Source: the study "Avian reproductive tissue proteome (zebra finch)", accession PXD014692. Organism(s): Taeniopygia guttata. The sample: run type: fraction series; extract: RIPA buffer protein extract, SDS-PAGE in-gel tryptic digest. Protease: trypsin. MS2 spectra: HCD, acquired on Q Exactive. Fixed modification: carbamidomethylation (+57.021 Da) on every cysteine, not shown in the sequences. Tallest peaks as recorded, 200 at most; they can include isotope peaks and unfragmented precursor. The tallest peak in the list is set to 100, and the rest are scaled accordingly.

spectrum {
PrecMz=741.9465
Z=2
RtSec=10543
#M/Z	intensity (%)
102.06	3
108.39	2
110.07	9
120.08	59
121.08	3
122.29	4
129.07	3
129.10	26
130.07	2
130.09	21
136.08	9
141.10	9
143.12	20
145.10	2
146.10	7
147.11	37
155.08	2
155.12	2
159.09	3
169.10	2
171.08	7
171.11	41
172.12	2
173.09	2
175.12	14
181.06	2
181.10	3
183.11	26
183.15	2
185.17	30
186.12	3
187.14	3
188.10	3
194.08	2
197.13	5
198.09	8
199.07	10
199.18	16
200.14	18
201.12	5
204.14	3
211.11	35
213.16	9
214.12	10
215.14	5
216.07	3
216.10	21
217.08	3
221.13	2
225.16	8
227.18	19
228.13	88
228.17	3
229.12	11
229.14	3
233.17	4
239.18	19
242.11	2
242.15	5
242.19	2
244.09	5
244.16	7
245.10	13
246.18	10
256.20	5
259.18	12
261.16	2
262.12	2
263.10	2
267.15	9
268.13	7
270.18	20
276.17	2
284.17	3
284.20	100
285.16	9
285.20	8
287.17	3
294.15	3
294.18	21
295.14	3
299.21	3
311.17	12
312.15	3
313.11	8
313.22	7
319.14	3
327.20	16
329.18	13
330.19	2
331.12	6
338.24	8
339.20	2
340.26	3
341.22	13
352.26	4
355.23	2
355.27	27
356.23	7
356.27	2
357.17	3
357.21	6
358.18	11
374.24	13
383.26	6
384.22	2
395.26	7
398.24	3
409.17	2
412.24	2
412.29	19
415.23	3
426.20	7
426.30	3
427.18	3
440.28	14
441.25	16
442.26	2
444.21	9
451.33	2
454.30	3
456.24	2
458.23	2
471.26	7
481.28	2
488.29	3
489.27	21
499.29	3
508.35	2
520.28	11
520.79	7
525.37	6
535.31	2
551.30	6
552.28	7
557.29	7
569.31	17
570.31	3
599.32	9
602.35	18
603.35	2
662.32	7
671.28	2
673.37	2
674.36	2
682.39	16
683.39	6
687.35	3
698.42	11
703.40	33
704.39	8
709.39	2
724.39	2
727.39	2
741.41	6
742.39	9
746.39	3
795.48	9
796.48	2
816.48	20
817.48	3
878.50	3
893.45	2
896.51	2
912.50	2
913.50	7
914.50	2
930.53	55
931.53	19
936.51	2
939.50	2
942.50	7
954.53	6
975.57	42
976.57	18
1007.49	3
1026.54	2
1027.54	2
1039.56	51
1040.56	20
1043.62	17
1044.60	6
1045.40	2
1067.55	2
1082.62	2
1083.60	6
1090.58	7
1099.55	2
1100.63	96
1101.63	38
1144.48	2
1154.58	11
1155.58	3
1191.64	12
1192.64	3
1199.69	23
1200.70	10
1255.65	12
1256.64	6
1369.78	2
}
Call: LGLVGINLTLDQVK, probability 99%
PTMs: none
Calculated mass: 1481.8817 Da
Explained intensity: 40%
Bond coverage: 12 of 13
Source protein: ATP-citrate synthase (ACLY, A0A674GPI4)
Protein's organism: Taeniopygia guttata
Observed mass: 1481.878 Da
Marked peaks: y1-H2O 129.10, y1-NH3 130.09, a2 143.12, y1 147.11, b2 171.11, b2 M+1 172.12, y2 246.18, a3 256.20, int(GLV) 270.18, b3 284.20, int(GIN) 285.16, b3 M+1 285.20, int(GLVG) 327.20, int(INL) 341.22, a4 355.27, y3-H2O 356.23, a4 M+1 356.27, y3-NH3 357.21, y3 374.24, b4 383.26, int(VGIN) 384.22, a5 412.29, b5 440.28, int(LDQV) 456.24, int(TLDQ) 458.23, y4-H2O 471.26, y4 489.27, y5 602.35, y5 M+1 603.35, y6 703.40, y7 816.48, y7 M+1 817.48, y8-H2O 912.50, y8-NH3 913.50, y8-NH3 M+1 914.50, y8 930.53, y8 M+1 931.53, y9 1043.62, y10-H2O 1082.62, y10-NH3 1083.60, y10 1100.63, y10 M+1 1101.63, y11 1199.69, y11 M+1 1200.70
Another precursor seems to contribute: LNTDPM(ox)LLQFFK/2 at m/z 741.89, with b2 228.13, y2 294.18, b3 329.18, y3 441.25, b4 444.21, y4 569.31, y5 682.39, y8 1039.56, y9 1154.58